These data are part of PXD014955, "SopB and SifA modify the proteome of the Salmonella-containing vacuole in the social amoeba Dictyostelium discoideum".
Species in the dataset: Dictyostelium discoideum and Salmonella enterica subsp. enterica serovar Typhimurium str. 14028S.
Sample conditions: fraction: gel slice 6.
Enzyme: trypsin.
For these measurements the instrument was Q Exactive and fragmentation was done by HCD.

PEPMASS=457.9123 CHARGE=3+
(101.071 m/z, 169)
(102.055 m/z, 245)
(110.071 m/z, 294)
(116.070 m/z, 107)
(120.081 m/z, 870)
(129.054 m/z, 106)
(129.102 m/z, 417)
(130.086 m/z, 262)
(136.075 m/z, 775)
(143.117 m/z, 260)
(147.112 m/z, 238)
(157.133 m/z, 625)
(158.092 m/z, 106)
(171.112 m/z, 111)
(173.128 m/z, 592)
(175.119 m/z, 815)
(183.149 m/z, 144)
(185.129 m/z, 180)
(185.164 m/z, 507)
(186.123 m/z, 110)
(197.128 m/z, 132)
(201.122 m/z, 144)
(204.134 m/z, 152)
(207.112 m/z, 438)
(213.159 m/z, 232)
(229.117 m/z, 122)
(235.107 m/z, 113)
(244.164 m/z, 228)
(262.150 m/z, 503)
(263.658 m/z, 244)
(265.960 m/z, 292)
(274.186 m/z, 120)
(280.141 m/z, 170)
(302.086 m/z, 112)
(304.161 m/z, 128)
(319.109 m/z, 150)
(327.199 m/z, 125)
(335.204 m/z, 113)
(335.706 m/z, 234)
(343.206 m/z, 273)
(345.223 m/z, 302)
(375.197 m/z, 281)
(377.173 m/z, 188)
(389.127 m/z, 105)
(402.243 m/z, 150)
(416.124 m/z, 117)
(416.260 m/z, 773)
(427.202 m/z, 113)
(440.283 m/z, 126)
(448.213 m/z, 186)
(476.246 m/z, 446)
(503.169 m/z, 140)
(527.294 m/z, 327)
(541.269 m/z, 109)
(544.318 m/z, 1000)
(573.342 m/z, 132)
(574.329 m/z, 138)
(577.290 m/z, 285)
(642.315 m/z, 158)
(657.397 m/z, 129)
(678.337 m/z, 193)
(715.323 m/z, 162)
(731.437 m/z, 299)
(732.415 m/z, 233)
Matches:
#1 LVNSD(cam)EIQAAVR 35%
#2 LVNSDE(cam)IQAAVR 30%
#3 (cam)-LVNSDEIQAAVR 10%
The doubt is over which residue is modified.
Fragment assignments (best match): y5 544.318; y1 175.119; y4 416.260; a2 185.164; y5-NH3 527.294; y3 345.223; immonium E 102.055; b2 213.159; immonium Q 101.071; b6 715.323; internal NSD(cam)E 503.169; y6 657.397; b3 327.199; y2 274.186; y1-NH3 158.092; internal SD(cam)E 389.127